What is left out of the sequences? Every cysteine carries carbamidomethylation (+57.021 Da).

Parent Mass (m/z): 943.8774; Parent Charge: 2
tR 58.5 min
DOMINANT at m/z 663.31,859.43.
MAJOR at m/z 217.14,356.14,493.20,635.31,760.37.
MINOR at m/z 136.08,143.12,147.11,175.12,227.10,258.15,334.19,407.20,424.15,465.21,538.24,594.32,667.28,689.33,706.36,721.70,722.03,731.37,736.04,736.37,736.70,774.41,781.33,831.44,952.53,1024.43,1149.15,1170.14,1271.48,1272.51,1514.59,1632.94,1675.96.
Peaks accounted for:
147.11  y1
407.20  y3
538.24  y4
667.28  y5
781.33  y6
1024.43  y8
1271.48  y10
1514.59  y12
258.15  y2-H2O
217.14  a2
Putative peptide: MLQNESCGWNEMMEK
Assignment confidence: 0.99
Neutral mass: 1885.740 Da; Order not shown by the fragments: M1-Q3, N4-E5, S6-C7, G8-W9, M13-E14

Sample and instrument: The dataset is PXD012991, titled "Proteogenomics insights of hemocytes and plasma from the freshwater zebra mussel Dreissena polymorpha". Species of origin: Dreissena polymorpha. Proteolytic enzyme: trypsin. MS used: Q Exactive.